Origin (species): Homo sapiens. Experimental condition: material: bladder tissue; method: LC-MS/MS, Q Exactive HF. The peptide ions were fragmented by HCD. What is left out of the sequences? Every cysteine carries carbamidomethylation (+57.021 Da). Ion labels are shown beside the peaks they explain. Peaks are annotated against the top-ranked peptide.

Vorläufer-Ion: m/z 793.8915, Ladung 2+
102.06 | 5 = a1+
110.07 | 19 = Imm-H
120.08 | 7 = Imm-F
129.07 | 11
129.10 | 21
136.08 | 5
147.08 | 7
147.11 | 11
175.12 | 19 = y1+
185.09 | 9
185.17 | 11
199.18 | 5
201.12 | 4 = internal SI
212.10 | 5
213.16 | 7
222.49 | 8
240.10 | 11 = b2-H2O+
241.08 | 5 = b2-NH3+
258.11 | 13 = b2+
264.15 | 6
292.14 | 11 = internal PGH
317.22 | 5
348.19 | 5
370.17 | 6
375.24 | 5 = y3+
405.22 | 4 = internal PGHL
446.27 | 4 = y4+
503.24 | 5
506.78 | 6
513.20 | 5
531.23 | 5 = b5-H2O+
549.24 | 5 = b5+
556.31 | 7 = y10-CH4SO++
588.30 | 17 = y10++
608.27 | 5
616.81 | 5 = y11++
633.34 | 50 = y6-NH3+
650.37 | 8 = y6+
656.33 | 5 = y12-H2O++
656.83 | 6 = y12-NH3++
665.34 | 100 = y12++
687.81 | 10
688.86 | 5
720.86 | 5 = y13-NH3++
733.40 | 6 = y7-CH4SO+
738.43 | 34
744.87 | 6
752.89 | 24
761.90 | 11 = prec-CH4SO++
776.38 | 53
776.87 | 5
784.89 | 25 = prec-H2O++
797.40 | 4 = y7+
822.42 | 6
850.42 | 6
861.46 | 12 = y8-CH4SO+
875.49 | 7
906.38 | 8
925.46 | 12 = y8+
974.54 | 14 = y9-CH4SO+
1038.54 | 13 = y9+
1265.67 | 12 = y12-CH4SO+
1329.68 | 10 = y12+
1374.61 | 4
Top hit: EQPGHLQM[Oxidation]GFASIR (prob. 0.99)
Mods: oxidation on M8
Chemical formula: C68H107N21O21S
Calculated mass: 1585.7671 Da
Precursor mass error: +0.8 ppm
Share of listed intensity explained: 59%
Cleavages seen: 10 of 13
Neutral mass: 1585.768 Da